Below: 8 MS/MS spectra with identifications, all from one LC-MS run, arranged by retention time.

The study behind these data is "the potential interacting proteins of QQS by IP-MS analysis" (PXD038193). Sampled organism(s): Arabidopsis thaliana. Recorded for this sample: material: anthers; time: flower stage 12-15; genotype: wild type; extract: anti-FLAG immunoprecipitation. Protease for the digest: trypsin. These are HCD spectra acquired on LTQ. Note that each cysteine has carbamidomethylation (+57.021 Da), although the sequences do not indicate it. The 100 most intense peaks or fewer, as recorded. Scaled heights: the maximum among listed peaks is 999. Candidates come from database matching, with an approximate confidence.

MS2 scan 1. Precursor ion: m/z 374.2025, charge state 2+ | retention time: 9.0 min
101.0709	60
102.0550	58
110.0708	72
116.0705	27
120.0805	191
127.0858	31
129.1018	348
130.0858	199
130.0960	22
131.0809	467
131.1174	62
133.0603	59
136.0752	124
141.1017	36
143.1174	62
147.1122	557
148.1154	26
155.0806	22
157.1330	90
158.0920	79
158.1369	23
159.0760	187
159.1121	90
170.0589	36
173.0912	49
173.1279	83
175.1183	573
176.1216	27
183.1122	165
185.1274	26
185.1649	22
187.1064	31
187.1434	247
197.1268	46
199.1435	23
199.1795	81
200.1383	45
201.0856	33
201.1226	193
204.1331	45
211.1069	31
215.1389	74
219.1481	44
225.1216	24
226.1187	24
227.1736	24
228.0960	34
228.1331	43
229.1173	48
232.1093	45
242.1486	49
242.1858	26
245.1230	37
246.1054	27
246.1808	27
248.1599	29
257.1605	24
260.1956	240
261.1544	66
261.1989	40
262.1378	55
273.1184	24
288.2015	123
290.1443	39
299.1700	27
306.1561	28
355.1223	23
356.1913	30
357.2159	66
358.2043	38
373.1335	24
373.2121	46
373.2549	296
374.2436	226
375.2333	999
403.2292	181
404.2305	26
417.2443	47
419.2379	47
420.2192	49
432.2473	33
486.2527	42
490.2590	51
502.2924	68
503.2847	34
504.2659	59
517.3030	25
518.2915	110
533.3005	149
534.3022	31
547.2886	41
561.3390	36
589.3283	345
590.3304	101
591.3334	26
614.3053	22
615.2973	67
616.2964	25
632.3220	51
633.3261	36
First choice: SASVLDR
Assignment confidence: confident, 99%
Annotated peaks:
131.0809  a2
158.0920  y1-NH3
159.0760  b2
175.1183  y1
176.1216  y1 isotope
228.0960  b3-H2O
246.1054  b3
273.1184  y2-NH3
290.1443  y2
403.2292  y3
404.2305  y3 isotope
502.2924  y4
589.3283  y5
590.3304  y5 isotope
591.3334  y5 2nd isotope

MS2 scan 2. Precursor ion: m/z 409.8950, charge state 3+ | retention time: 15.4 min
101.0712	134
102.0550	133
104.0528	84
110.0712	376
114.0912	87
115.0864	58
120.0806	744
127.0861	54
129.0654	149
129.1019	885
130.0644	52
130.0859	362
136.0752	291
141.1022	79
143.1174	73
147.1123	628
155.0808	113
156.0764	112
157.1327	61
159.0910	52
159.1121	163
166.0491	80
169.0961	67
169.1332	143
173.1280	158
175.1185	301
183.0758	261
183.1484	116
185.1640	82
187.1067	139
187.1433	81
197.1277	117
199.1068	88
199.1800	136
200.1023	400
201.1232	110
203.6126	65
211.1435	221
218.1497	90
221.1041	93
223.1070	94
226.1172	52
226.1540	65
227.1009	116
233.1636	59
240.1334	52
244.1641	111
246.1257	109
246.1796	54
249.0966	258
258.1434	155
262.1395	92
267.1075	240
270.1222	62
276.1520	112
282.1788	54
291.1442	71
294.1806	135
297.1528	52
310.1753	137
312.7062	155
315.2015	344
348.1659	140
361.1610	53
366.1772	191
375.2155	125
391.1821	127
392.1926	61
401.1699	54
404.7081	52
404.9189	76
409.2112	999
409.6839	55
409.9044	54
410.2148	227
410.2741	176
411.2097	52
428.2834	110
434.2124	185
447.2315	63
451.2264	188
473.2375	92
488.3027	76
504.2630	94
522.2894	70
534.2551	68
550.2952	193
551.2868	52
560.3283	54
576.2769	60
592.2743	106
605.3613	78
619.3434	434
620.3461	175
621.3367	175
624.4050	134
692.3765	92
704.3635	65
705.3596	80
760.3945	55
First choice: KPEIALEHYK
Assignment confidence: confident, 99%
Annotated peaks:
102.0550  imm. E
110.0712  imm. H
129.1019  y1-H2O
130.0859  y1-NH3
136.0752  imm. Y
147.1123  y1
169.0961  b3-H2O²⁺
226.1540  b2
310.1753  y2
447.2315  y3
522.2894  b5-NH3
550.2952  y9²⁺
576.2769  y4
760.3945  y6

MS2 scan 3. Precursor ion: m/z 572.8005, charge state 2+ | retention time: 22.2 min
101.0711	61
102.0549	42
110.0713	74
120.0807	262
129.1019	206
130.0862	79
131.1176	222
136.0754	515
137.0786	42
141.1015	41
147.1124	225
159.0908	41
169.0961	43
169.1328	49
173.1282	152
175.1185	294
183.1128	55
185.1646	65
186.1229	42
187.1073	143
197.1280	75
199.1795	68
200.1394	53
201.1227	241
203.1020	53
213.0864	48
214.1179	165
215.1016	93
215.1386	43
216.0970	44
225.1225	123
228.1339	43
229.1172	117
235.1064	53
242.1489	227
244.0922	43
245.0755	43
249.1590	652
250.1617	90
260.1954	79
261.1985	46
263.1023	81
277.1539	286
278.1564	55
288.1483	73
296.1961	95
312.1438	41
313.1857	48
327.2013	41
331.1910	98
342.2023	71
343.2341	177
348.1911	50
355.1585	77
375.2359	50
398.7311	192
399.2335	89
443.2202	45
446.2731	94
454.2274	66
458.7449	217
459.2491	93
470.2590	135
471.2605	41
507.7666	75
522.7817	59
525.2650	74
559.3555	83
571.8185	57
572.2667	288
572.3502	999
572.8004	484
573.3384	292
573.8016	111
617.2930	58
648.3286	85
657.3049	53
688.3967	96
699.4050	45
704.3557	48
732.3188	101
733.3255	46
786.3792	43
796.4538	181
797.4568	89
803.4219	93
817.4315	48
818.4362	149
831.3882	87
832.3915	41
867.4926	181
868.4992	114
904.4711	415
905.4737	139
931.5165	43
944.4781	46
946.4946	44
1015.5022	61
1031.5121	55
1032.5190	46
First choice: ISLVDM(+15.99)PPEK
Assignment confidence: fairly confident, 90%
Annotated peaks:
102.0549  imm. E
129.1019  y1-H2O
130.0862  y1-NH3
147.1124  y1
173.1282  a2
183.1128  b2-H2O
201.1227  b2
296.1961  b3-H2O
470.2590  y4
471.2605  y4 isotope
572.8004  parent²⁺
617.2930  y5
732.3188  y6
733.3255  y6 isotope
831.3882  y7
832.3915  y7 isotope
944.4781  y8
1031.5121  y9
1032.5190  y9 isotope

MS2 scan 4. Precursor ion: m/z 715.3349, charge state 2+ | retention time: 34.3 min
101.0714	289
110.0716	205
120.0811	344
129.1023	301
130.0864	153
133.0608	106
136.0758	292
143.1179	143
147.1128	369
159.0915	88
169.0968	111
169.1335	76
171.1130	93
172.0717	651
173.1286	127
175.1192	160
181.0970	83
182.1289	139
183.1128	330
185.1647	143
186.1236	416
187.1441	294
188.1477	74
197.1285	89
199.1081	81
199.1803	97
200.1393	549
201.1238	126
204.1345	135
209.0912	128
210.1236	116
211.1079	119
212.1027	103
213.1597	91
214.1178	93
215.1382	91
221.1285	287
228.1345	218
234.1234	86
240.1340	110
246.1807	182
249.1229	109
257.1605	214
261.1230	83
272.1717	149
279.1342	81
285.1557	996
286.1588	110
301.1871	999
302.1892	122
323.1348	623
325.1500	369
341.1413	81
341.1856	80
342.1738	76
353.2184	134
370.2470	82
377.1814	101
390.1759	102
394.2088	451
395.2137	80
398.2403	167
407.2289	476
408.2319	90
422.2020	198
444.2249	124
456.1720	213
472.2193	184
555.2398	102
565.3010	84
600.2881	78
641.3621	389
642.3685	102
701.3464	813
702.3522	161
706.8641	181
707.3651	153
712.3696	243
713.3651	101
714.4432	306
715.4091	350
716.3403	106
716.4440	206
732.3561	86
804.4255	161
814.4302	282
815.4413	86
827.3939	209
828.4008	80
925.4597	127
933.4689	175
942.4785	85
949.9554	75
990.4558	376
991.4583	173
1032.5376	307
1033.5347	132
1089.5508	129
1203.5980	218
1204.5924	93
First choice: EPNVYDFGTPYK
Assignment confidence: confident, 99%
Annotated peaks:
120.0811  imm. F
129.1023  y1-H2O
130.0864  y1-NH3
136.0758  imm. Y
147.1128  y1
199.1081  a2
209.0912  b2-H2O
323.1348  b3-H2O
407.2289  y3
408.2319  y3 isotope
422.2020  b4-H2O
565.3010  y5
712.3696  y6
827.3939  y7
828.4008  y7 isotope
990.4558  y8
991.4583  y8 isotope
Probably mixed in: QVNFQLPNEDVK (2+, m/z 715.87): b2 228.1345, y2 246.1807, y6 701.3464, y7 814.4302, y9 1089.5508, y10 1203.5980

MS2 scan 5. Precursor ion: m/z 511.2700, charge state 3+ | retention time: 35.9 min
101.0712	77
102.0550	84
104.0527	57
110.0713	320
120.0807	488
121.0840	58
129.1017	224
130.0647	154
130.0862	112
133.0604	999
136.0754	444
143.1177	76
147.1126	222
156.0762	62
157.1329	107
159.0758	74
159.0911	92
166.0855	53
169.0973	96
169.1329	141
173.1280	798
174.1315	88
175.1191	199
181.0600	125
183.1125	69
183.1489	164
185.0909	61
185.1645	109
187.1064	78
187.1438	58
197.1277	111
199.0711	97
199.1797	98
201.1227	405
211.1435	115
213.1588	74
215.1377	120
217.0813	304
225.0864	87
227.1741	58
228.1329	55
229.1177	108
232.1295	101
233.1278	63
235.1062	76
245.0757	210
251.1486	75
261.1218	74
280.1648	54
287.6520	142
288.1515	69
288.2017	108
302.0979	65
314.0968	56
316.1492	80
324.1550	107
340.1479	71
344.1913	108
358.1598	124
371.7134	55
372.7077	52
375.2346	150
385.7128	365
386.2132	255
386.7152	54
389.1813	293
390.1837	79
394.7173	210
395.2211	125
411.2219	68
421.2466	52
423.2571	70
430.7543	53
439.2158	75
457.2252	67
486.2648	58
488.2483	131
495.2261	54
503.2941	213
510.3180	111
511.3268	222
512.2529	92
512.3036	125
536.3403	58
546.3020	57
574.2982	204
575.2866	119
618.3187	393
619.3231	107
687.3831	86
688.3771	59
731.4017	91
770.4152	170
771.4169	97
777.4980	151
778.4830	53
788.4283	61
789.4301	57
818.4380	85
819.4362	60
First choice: EDLVVSASLDQTVR
Assignment confidence: confident, 99%
Annotated peaks:
101.0712  imm. Q
102.0550  a1
175.1191  y1
217.0813  a2
245.0757  b2
340.1479  b3-H2O
358.1598  b3
375.2346  y3
439.2158  b4-H2O
457.2252  b4
486.2648  y4-NH3
503.2941  y4
618.3187  y5
619.3231  y5 isotope
731.4017  y6
818.4380  y7
819.4362  y7 isotope

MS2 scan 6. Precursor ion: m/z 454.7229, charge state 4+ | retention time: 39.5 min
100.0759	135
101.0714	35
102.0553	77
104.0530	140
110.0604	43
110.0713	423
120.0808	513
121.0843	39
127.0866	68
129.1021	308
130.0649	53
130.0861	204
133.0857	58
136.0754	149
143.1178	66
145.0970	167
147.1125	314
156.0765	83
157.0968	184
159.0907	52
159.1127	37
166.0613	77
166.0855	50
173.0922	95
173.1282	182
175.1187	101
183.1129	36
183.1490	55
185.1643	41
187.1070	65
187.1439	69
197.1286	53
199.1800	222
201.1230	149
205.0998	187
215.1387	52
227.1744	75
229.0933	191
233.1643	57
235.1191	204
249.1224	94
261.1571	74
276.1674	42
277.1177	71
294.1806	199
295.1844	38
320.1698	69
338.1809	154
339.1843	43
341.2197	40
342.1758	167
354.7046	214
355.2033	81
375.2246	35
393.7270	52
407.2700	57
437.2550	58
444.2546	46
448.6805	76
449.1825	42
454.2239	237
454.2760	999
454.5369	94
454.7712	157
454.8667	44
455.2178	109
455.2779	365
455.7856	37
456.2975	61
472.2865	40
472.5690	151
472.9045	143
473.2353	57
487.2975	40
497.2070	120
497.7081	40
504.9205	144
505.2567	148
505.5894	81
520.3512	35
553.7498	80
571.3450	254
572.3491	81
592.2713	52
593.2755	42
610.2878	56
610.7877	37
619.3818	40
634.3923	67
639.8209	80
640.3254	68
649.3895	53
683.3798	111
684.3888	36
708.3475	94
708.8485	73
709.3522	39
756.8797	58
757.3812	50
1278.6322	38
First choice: ATMPHFDETHEILFK
Assignment confidence: confident, 99%
Annotated peaks:
102.0553  imm. E
104.0530  imm. M
110.0713  imm. H
120.0808  imm. F
121.0843  imm. F isotope
129.1021  y1-H2O
130.0861  y1-NH3
145.0970  a2
147.1125  y1
173.0922  b2
294.1806  y2
295.1844  y2 isotope
393.7270  y6²⁺
407.2700  y3
444.2546  y7²⁺
472.5690  y11³⁺
472.9045  y11³⁺ isotope
473.2353  y11³⁺ 2nd isotope
504.9205  y12³⁺
505.2567  y12³⁺ isotope
505.5894  y12³⁺ 2nd isotope
520.3512  y4
639.8209  y10²⁺
640.3254  y10²⁺ isotope
649.3895  y5
708.3475  y11²⁺
708.8485  y11²⁺ isotope
709.3522  y11²⁺ 2nd isotope
756.8797  y12²⁺
757.3812  y12²⁺ isotope
1278.6322  y10

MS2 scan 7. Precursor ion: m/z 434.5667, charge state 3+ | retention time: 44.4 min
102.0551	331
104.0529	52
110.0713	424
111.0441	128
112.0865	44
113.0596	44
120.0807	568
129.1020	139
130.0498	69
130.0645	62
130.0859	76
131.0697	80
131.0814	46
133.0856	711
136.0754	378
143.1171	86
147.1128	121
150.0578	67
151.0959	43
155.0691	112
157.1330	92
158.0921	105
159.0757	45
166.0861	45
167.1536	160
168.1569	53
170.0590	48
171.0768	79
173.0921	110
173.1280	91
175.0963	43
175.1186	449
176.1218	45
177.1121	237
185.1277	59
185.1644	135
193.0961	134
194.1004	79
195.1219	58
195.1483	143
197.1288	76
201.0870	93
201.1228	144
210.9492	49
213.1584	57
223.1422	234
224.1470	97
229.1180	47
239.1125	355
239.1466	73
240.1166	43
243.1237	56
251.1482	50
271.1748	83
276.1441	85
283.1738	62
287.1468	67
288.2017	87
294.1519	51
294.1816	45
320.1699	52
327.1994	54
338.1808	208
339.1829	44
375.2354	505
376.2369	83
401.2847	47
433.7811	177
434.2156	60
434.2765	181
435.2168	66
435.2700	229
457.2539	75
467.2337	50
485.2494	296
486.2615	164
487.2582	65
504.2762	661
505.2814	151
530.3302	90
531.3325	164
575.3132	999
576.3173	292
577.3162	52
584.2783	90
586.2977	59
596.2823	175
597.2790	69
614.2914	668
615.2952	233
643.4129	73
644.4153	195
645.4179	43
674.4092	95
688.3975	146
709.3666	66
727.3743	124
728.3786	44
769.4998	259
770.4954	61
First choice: HTVFEIAESLR
Assignment confidence: confident, 99%
Annotated peaks:
102.0551  imm. E
110.0713  imm. H
112.0865  imm. R-NH3
120.0807  imm. F
157.1330  int. IA-CO
158.0921  y1-NH3
173.0921  int. AE-CO
173.1280  int. TV-CO
175.1186  y1
176.1218  y1 isotope
185.1277  int. IA
201.0870  int. AE
201.1228  int. TV
239.1125  b2
240.1166  b2 isotope
271.1748  y2-NH3
288.2017  y2
320.1699  b3-H2O
338.1808  b3
339.1829  b3 isotope
375.2354  y3
376.2369  y3 isotope
457.2539  a4
467.2337  b4-H2O
485.2494  b4
486.2615  y4-H2O
504.2762  y4
505.2814  y4 isotope
575.3132  y5
576.3173  y5 isotope
577.3162  y5 2nd isotope
586.2977  a5
596.2823  b5-H2O
614.2914  b5
615.2952  b5 isotope
688.3975  y6
709.3666  b6-H2O
727.3743  b6
728.3786  b6 isotope

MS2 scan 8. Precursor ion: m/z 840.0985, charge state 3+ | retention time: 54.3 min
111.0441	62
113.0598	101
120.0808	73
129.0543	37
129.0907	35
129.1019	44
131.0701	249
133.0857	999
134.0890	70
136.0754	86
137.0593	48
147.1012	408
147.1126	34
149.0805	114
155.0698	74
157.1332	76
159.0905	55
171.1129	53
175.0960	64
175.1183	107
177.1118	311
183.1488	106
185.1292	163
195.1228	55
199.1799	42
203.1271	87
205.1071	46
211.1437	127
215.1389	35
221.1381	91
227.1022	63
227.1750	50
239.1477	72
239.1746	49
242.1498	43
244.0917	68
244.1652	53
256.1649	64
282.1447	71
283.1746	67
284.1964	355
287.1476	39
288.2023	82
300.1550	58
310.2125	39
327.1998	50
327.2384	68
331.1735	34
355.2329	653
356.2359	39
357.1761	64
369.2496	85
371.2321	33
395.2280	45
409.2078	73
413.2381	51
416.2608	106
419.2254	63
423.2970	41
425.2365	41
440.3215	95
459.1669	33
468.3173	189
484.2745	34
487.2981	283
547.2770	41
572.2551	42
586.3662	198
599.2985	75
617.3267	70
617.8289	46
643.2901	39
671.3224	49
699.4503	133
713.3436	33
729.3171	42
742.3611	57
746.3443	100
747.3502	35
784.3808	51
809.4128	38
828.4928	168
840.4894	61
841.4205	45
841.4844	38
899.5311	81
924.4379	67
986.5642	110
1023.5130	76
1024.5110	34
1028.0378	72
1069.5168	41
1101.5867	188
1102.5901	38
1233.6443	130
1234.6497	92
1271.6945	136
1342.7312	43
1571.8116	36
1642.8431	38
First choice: NELQNFPELSLPLVDYVQTGNK
Assignment confidence: fairly confident, 90%
Annotated peaks:
120.0808  imm. F
129.1019  y1-H2O
136.0754  imm. Y
147.1126  y1
244.0917  b2
357.1761  b3
419.2254  y4
547.2770  y5
617.3267  y11²⁺
617.8289  y11²⁺ isotope
729.3171  b6-NH3
746.3443  b6
747.3502  b6 isotope
809.4128  y7
924.4379  y8
1023.5130  y9
1024.5110  y9 isotope
1233.6443  y11
1234.6497  y11 isotope